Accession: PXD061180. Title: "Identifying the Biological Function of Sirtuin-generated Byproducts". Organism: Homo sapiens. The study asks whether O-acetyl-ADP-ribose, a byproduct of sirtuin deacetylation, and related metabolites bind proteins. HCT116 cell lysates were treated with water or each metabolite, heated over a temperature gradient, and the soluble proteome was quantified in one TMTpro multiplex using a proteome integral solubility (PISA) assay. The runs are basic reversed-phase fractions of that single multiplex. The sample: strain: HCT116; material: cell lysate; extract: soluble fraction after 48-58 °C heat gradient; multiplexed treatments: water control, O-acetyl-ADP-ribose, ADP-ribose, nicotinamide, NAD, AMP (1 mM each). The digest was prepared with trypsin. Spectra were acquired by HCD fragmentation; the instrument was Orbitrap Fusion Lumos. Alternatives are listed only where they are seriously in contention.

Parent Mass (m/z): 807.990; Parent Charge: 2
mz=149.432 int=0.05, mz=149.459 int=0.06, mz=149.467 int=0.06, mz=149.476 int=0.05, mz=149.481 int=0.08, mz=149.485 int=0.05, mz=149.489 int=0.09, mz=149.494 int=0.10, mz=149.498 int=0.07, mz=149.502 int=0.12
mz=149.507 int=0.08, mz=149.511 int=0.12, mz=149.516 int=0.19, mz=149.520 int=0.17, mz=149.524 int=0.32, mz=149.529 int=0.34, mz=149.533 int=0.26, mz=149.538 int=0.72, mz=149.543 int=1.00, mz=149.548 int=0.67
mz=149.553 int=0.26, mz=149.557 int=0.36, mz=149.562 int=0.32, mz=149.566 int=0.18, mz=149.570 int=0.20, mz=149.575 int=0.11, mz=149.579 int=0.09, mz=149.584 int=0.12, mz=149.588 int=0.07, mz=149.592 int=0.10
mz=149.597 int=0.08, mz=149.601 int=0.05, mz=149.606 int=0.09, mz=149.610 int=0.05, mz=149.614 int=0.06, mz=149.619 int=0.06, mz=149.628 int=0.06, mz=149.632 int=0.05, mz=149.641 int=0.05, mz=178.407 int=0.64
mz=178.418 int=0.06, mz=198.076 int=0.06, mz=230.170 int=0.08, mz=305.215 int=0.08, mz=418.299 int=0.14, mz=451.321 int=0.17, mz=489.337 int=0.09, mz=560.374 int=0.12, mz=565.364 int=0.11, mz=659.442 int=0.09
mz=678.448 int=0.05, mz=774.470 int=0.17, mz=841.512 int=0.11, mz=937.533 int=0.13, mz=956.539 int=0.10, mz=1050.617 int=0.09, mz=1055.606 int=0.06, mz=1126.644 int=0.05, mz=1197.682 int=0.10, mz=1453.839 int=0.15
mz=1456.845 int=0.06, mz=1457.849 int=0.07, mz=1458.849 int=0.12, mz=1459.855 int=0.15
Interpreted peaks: 451.321 -> y1 | 565.364 -> y2 | 678.448 -> y3 | 841.512 -> y4 | 956.539 -> y5 | 1055.606 -> y6 | 1126.644 -> y7 | 1197.682 -> y8 | 418.299 -> b1 | 489.337 -> b2 | 560.374 -> b3 | 659.442 -> b4 | 774.470 -> b5 | 937.533 -> b6 | 1050.617 -> b7 | 305.215 -> intact tag
Match: [TMTpro]-LAAVDYINK[TMTpro]
Assignment confidence: 99%
Other contenders: none
Intensity explained: 17%; Backbone bonds with an ion: 8 of 8; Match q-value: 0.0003; Cleavage: one end was not made by the enzyme; Stretches of unproven order: none